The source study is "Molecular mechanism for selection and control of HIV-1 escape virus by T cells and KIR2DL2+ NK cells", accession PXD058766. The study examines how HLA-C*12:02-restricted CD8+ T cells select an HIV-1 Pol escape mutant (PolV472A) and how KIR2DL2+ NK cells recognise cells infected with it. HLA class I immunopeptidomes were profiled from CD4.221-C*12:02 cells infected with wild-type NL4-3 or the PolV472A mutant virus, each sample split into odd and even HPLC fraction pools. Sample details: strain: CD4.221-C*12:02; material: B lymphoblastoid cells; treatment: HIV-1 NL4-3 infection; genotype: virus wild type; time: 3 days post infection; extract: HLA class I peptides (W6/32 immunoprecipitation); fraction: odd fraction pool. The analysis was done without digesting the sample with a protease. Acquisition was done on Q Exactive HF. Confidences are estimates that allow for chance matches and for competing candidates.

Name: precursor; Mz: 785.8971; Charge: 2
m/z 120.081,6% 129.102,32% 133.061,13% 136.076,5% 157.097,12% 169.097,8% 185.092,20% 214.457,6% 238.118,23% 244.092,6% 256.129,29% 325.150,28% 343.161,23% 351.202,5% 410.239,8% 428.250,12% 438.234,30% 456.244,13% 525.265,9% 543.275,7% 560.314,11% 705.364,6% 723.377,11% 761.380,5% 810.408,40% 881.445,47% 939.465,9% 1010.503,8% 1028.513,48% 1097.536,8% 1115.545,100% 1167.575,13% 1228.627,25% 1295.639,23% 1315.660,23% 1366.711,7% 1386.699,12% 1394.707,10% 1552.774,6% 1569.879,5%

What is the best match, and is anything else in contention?
SPASLSFASYRQVAS (very high, 99%)

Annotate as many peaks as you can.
{"120.08": "immonium F", "136.08": "immonium Y", "157.10": "a2", "169.10": "internal PA", "185.09": "b2", "238.12": "b3-H2O", "256.13": "b3", "325.15": "b4-H2O", "343.16": "b4", "428.25": "a5", "438.23": "b5-H2O", "456.24": "b5", "525.27": "b6-H2O", "543.28": "b6", "560.31": "y5", "705.36": "y6-H2O", "723.38": "y6", "761.38": "b8", "810.41": "y7", "881.45": "y8", "1010.50": "y9-H2O", "1028.51": "y9", "1097.54": "y10-H2O", "1115.55": "y10", "1167.58": "b11", "1228.63": "y11", "1295.64": "b12", "1315.66": "y12", "1366.71": "a13", "1386.70": "y13", "1394.71": "b13"}

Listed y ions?
y5, y6, y7, y8, y9, y10, y11, y12 and y13.

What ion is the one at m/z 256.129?
The ion b3 gives the peak at m/z 256.129; it corresponds to the first 3 residues (SPA), charge 1+.